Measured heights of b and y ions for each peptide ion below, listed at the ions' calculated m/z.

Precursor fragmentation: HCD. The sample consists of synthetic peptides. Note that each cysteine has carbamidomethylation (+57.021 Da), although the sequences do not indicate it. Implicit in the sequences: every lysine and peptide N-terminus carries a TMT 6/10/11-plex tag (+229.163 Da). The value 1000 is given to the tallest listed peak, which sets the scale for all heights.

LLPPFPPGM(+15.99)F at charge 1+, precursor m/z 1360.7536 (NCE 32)
456.338, 1000 b2
905.423, 708 y8
564.249, 646 y5
797.512, 492 b5
343.254, 400 b1
553.391, 169 b3
467.196, 46 y4
711.317, 31 y6
808.370, 31 y7
650.444, 15 b4
1018.507, 15 y9
1048.639, 15 b8

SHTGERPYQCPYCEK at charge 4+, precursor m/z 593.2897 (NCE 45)
665.349, 1000 y3
376.276, 970 y1
505.318, 690 y2
643.328, 530 b9++
579.299, 470 b8++
454.261, 300 b2
317.202, 290 b1
449.241, 210 b6++
828.412, 190 y4
741.373, 150 b5
723.343, 130 b10++
278.158, 120 b3++
429.221, 120 b9+++
386.535, 100 b8+++
227.634, 90 b2++
543.252, 80 y6++
925.465, 70 y5
612.330, 60 b4
497.767, 40 b7++
555.309, 40 b3

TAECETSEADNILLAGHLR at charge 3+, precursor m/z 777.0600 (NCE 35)
779.489, 1000 y7
666.405, 704 y6
820.371, 667 b5
531.298, 629 b3
553.320, 593 y5
921.419, 463 b6
175.119, 426 y1
691.328, 407 b4
482.283, 333 y4
1006.616, 241 y9
1137.493, 241 b8
1121.643, 222 y10
1437.600, 222 b11
402.255, 185 b2
1323.557, 185 b10
1008.451, 167 b7
892.573, 148 y8
1192.680, 148 y11
331.218, 93 b1
1208.530, 93 b9
288.203, 74 y2
425.262, 74 y3
1321.722, 56 y12
277.164, 37 y5++
333.706, 37 y6++

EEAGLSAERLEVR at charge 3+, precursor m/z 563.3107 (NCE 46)
616.314, 1000 b4
274.187, 870 y2
175.119, 720 y1
488.255, 510 b2
559.292, 300 b3
359.213, 250 b1
729.398, 180 b5
516.314, 160 y4
586.809, 130 b9++
403.230, 100 y3
816.430, 100 b6
707.872, 70 b11++
336.711, 60 y5++
600.838, 60 y11++
665.360, 50 y12++
887.467, 50 b7
1016.510, 50 b8
565.320, 40 y10++

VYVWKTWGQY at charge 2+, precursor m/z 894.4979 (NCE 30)
329.239, 1000 b1
803.961, 680 b9++
492.302, 500 b2
618.381, 490 b6++
711.421, 490 b7++
591.370, 470 b3
567.857, 420 b5++
739.932, 360 b8++
1197.625, 240 y7
777.450, 230 b4
1011.546, 200 y6
1296.694, 150 y8
1459.757, 120 y9
654.288, 70 y5
182.081, 60 y1
1134.708, 60 b5
367.161, 50 y3